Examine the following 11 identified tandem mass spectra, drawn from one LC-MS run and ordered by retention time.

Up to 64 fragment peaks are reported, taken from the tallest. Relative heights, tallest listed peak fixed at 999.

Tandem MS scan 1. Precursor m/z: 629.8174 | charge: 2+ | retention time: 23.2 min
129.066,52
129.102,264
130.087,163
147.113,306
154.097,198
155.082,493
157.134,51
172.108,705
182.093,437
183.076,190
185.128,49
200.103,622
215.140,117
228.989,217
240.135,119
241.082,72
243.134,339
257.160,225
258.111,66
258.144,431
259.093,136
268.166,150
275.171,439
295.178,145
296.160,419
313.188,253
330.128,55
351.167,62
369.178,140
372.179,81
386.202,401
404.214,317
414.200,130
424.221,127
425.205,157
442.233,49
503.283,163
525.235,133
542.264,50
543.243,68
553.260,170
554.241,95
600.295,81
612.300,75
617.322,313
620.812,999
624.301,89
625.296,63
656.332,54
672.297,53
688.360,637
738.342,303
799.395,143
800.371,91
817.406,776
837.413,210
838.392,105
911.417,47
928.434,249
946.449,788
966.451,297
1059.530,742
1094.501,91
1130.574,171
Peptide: QALEEANVEQK
Reliability: almost certain, 99%
Other possibilities: none
Precursor mass error: +0.1 ppm; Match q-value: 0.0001
Interpreted peaks: 129.102 is y1-H2O, 130.087 is y1-NH3, 147.113 is y1, 157.134 is internal AL-CO, 172.108 is a2, 182.093 is b2-H2O, 183.076 is b2-NH3, 185.128 is internal AL, 200.103 is b2, 215.140 is internal LE-CO, 241.082 is internal EE-H2O, 243.134 is internal LE, 257.160 is y2-H2O, 258.111 is internal EQ, 258.144 is y2-NH3, 259.093 is internal EE, 275.171 is y2, 295.178 is b3-H2O, 296.160 is b3-NH3, 313.188 is b3, 330.128 is internal EEA, 372.179 is internal LEE, 386.202 is y3-H2O, 404.214 is y3, 414.200 is internal EANV, 424.221 is b4-H2O, 425.205 is b4-NH3, 442.233 is b4, 503.283 is y4, 553.260 is b5-H2O, 554.241 is b5-NH3, 600.295 is y5-NH3, 617.322 is y5, 620.812 is precursor-H2O²⁺, 624.301 is b6-H2O, 688.360 is y6, 738.342 is b7-H2O, 799.395 is y7-H2O, 800.371 is y7-NH3, 817.406 is y7, 837.413 is b8-H2O, 838.392 is b8-NH3, 928.434 is y8-H2O, 946.449 is y8, 966.451 is b9-H2O, 1059.530 is y9, 1094.501 is b10-H2O, 1130.574 is y10

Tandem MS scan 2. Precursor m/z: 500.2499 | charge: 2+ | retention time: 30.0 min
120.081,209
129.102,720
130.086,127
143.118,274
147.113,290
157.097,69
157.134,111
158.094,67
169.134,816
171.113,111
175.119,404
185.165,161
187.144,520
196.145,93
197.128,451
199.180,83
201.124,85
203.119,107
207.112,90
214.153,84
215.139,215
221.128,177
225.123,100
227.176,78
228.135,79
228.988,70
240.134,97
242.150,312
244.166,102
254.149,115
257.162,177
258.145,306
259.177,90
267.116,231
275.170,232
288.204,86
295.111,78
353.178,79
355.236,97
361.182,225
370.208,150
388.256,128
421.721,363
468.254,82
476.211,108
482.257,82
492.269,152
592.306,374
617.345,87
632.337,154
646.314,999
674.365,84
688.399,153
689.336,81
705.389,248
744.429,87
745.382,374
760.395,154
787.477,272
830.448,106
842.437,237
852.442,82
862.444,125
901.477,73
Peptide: M[+15.9949]FLGSVSSR
Reliability: highly likely, 90%
Other possibilities: none
Precursor mass error: -0.3 ppm; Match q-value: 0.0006
Interpreted peaks: 120.081 is imm F, 158.094 is y1-NH3, 175.119 is y1, 267.116 is a2, 295.111 is b2, 468.254 is precursor-CH4SO²⁺, 592.306 is y6, 705.389 is y7

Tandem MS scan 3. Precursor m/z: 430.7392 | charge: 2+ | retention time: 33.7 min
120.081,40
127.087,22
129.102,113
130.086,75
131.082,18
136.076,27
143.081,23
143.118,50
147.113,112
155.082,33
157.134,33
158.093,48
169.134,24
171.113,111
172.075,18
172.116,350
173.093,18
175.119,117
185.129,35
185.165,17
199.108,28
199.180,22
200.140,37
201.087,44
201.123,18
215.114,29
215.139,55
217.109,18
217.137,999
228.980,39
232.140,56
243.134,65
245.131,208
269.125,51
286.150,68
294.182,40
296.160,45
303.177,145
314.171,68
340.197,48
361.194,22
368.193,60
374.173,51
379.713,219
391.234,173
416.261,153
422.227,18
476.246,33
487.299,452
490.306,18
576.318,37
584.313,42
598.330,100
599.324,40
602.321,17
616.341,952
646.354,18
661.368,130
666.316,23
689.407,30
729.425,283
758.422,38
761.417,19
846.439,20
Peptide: MLEALAGR
Reliability: highly likely, 90%
Other possibilities: none
Precursor mass error: +6.1 ppm; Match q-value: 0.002
Interpreted peaks: 157.134 is internal AL-CO, 158.093 is y1-NH3, 173.093 is internal EA-CO, 175.119 is y1, 185.129 is internal AL, 201.087 is internal EA, 215.114 is y2-NH3, 215.139 is internal LE-CO, 217.137 is a2, 232.140 is y2, 243.134 is internal LE, 245.131 is b2, 286.150 is y3-NH3, 296.160 is internal LEA-H2O, 303.177 is y3, 314.171 is internal LEA, 374.173 is b3, 416.261 is y4, 422.227 is precursor-NH3²⁺, 487.299 is y5, 598.330 is y6-H2O, 616.341 is y6, 729.425 is y7

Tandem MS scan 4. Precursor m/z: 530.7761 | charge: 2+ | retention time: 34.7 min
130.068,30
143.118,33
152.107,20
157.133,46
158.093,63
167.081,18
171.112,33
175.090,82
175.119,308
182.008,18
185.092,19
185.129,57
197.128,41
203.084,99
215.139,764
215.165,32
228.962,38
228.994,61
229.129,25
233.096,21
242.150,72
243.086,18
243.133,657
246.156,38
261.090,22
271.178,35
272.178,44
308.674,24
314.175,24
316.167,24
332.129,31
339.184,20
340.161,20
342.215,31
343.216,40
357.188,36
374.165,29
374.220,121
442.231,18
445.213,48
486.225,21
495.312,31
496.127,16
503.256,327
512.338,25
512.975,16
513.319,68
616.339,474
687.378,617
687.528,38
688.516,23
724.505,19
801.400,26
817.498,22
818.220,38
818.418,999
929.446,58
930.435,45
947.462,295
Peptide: LEMALEQAR
Reliability: almost certain, 99%
Other possibilities: none
Precursor mass error: -0.6 ppm; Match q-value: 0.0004
Interpreted peaks: 157.133 is internal AL-CO, 158.093 is y1-NH3, 175.090 is internal MA-CO, 175.119 is y1, 185.129 is internal AL, 203.084 is internal MA, 215.139 is a2, 229.129 is y2-NH3, 233.096 is internal EM-CO, 243.133 is b2, 246.156 is y2, 261.090 is internal EM, 308.674 is y5²⁺, 316.167 is internal MAL, 332.129 is internal EMA, 357.188 is y3-NH3, 442.231 is internal ALEQ, 445.213 is b4, 486.225 is y4-NH3, 503.256 is y4, 616.339 is y5, 687.378 is y6, 801.400 is y7-NH3, 818.418 is y7, 929.446 is y8-H2O, 930.435 is y8-NH3, 947.462 is y8

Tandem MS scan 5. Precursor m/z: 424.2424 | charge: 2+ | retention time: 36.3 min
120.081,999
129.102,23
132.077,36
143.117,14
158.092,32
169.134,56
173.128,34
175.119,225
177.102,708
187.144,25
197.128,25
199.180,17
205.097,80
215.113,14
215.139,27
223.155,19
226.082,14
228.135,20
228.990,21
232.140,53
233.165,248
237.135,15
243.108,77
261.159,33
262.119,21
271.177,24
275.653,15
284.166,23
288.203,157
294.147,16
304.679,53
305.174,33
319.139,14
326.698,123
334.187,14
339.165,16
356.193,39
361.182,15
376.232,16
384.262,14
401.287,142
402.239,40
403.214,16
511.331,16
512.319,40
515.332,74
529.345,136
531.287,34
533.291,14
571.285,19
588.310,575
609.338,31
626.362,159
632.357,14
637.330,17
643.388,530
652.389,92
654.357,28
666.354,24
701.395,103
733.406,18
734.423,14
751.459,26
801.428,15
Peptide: GFNQLLR
Reliability: almost certain, 98%
Other possibilities: none
Precursor mass error: -1.1 ppm; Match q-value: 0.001
Interpreted peaks: 120.081 is imm F, 158.092 is y1-NH3, 175.119 is y1, 177.102 is a2, 205.097 is b2, 215.113 is internal NQ-CO, 243.108 is internal NQ, 262.119 is internal FN, 271.177 is y2-NH3, 288.203 is y2, 319.139 is b3, 356.193 is internal NQL, 384.262 is y3-NH3, 401.287 is y3, 511.331 is y4-H2O, 512.319 is y4-NH3, 529.345 is y4, 626.362 is y5-NH3, 643.388 is y5
Probable co-eluting peptide: FLGGLEGR [z=2] - 232.140 is y2, 261.159 is b2, 361.182 is y3, 531.287 is y5, 588.310 is y6, 701.395 is y7

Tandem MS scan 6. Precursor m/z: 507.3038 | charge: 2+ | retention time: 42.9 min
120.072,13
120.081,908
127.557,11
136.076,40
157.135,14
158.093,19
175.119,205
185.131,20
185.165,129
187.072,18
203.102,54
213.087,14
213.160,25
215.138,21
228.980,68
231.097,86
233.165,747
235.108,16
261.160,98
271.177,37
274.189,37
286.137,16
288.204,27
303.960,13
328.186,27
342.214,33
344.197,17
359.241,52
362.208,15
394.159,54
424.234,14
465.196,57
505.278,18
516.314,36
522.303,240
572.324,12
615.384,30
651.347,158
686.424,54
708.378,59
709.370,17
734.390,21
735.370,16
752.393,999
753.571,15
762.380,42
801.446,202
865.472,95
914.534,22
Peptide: VIDAVIEVR
Reliability: almost certain, 99%
Other possibilities: none
Precursor mass error: +1.3 ppm; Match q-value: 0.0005
Interpreted peaks: 158.093 is y1-NH3, 175.119 is y1, 185.165 is a2, 213.160 is b2, 274.189 is y2, 328.186 is b3, 516.314 is y4, 615.384 is y5, 686.424 is y6, 801.446 is y7, 914.534 is y8

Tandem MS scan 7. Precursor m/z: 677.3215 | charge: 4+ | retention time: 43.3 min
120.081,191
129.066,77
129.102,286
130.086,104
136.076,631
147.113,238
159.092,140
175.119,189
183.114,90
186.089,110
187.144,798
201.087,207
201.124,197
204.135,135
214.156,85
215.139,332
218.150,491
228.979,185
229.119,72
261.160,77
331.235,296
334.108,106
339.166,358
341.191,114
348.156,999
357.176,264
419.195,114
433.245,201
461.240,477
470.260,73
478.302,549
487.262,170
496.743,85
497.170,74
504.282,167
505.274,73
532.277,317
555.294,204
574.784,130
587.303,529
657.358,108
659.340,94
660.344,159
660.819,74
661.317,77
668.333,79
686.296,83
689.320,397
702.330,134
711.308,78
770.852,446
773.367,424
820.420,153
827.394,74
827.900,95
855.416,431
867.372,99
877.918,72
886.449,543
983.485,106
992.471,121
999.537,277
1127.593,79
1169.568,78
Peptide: TLYGEM[+15.9949]IQTLYGGDGVHPMQSAHGK
Reliability: almost certain, 99%
Other possibilities: none
Precursor mass error: -0.3 ppm; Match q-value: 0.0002
Interpreted peaks: 129.102 is y1-H2O, 130.086 is y1-NH3, 136.076 is imm Y, 147.113 is y1, 187.144 is a2, 204.135 is y2, 215.139 is b2, 334.108 is internal GEM[+15.9949], 341.191 is y3, 496.743 is y9²⁺, 497.170 is internal YGEM[+15.9949], 574.784 is y11²⁺, 660.819 is y13²⁺, 661.317 is y13²⁺ isotope, 689.320 is y14²⁺, 711.308 is b6, 770.852 is y15²⁺, 827.394 is y16²⁺, 827.900 is y16²⁺ isotope, 855.416 is y8, 877.918 is y17²⁺, 992.471 is y9

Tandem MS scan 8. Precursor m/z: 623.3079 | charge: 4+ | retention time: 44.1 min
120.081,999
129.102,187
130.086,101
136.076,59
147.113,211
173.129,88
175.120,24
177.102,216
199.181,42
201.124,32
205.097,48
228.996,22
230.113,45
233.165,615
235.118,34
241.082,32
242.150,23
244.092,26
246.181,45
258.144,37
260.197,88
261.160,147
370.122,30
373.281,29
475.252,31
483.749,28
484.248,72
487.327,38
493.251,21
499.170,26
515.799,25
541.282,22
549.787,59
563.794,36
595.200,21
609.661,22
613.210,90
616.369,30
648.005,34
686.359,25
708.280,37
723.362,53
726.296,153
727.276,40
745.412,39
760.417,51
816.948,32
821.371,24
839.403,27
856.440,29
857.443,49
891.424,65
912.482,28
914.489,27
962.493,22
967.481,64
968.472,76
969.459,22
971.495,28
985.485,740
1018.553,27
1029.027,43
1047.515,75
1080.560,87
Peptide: GFTQDDGHIFLREDQLKDEVK
Reliability: highly likely, 90%
Other possibilities: none
Precursor mass error: -6.5 ppm; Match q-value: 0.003
Interpreted peaks: 120.081 is imm F, 129.102 is y1-H2O, 130.086 is y1-NH3, 147.113 is y1, 177.102 is a2, 205.097 is b2, 246.181 is y2, 609.661 is y15³⁺, 648.005 is y16³⁺, 686.359 is y17³⁺, 760.417 is y12²⁺, 816.948 is y13²⁺, 962.493 is y16-H2O²⁺, 971.495 is y16²⁺, 1029.027 is y17²⁺

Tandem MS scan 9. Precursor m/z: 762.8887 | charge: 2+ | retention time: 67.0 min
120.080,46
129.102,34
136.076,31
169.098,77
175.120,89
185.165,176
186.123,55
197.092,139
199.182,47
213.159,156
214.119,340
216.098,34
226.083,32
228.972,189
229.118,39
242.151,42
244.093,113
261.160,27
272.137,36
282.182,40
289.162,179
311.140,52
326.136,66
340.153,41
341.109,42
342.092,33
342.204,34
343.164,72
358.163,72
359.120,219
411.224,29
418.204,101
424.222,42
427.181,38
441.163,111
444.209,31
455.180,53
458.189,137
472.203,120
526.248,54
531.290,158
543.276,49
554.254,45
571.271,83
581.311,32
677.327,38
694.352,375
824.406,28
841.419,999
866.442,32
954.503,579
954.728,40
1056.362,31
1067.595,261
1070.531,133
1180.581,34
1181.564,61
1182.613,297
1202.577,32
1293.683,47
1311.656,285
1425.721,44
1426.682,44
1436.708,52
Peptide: VNEDLIFYLENR
Reliability: almost certain, 99%
Other possibilities: none
Precursor mass error: +0.5 ppm; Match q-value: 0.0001
Interpreted peaks: 120.080 is imm F, 136.076 is imm Y, 175.120 is y1, 186.123 is a2, 197.092 is b2-NH3, 214.119 is b2, 216.098 is internal NE-CO, 226.083 is internal NE-H2O, 229.118 is internal DL, 244.093 is internal NE, 261.160 is internal IF, 272.137 is y2-NH3, 289.162 is y2, 311.140 is internal FY, 326.136 is b3-NH3, 340.153 is internal EDL-H2O, 341.109 is internal NED-H2O, 342.204 is internal DLI, 343.164 is b3, 358.163 is internal EDL, 359.120 is internal NED, 418.204 is y3, 424.222 is internal IFY, 441.163 is b4-NH3, 458.189 is b4, 472.203 is internal NEDL, 531.290 is y4, 543.276 is a5, 571.271 is b5, 677.327 is y5-NH3, 694.352 is y5, 841.419 is y6, 954.503 is y7, 1067.595 is y8, 1182.613 is y9, 1311.656 is y10

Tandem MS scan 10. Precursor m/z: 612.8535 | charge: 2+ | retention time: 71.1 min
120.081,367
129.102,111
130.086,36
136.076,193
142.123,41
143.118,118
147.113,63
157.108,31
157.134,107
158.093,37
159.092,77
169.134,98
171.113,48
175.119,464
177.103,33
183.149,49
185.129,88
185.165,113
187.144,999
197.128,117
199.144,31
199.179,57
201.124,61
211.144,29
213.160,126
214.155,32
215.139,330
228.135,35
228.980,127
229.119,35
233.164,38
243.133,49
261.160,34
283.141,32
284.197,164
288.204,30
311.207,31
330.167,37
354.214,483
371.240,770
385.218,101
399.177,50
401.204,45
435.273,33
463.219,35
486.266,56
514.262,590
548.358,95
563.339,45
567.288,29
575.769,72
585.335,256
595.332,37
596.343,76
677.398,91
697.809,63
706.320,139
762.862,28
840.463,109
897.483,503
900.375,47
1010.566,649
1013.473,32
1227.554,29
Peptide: TILGYELFLR
Reliability: almost certain, 99%
Other possibilities: none
Precursor mass error: +0.8 ppm; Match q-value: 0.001
Interpreted peaks: 120.081 is imm F, 136.076 is imm Y, 143.118 is internal LG-CO, 157.108 is y1-H2O, 158.093 is y1-NH3, 171.113 is internal LG, 175.119 is y1, 187.144 is a2, 197.128 is b2-H2O, 215.139 is b2, 233.164 is internal LF-CO, 243.133 is internal EL, 261.160 is internal LF, 284.197 is internal ILG, 288.204 is y2, 435.273 is y3, 463.219 is internal LGYE, 548.358 is y4, 677.398 is y5, 840.463 is y6, 897.483 is y7, 1010.566 is y8

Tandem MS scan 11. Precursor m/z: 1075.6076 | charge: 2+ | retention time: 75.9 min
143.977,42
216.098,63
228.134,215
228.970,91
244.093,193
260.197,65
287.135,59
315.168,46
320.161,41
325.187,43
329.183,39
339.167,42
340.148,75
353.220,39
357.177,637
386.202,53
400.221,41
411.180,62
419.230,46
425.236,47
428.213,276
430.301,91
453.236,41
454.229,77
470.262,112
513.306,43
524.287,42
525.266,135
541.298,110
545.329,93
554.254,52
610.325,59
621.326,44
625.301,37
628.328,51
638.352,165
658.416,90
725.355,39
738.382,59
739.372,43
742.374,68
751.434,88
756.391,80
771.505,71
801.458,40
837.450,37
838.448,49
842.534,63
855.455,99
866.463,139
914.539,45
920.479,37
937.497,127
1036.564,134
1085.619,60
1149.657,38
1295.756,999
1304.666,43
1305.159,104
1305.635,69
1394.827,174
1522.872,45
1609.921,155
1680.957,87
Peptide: INELASQVPINEALLDAVIK
Reliability: almost certain, 99%
Other possibilities: none
Precursor mass error: +0.6 ppm; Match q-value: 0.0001
Interpreted peaks: 216.098 is internal SQ, 228.134 is b2, 244.093 is internal NE, 260.197 is y2, 287.135 is internal ASQ, 315.168 is internal SQV, 325.187 is internal QVP, 329.183 is a3, 339.167 is b3-H2O, 340.148 is b3-NH3, 357.177 is b3, 386.202 is internal ASQV, 400.221 is internal LASQ, 428.213 is internal NELA, 430.301 is y4, 453.236 is b4-NH3, 454.229 is internal PINE, 470.262 is b4, 513.306 is a5, 525.266 is internal PINEA, 541.298 is b5, 545.329 is y5, 610.325 is b6-H2O, 628.328 is b6, 638.352 is internal PINEAL, 658.416 is y6, 738.382 is b7-H2O, 739.372 is b7-NH3, 756.391 is b7, 771.505 is y7, 837.450 is b8-H2O, 842.534 is y8, 855.455 is b8, 1085.619 is y10, 1295.756 is y12, 1394.827 is y13, 1522.872 is y14, 1609.921 is y15, 1680.957 is y16

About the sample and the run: Sample conditions: organism: Metallosphaera javensis; material: whole cells; treatment: none (host monoculture). Enzyme: trypsin. How were the spectra acquired? On Orbitrap Exploris 480, using HCD.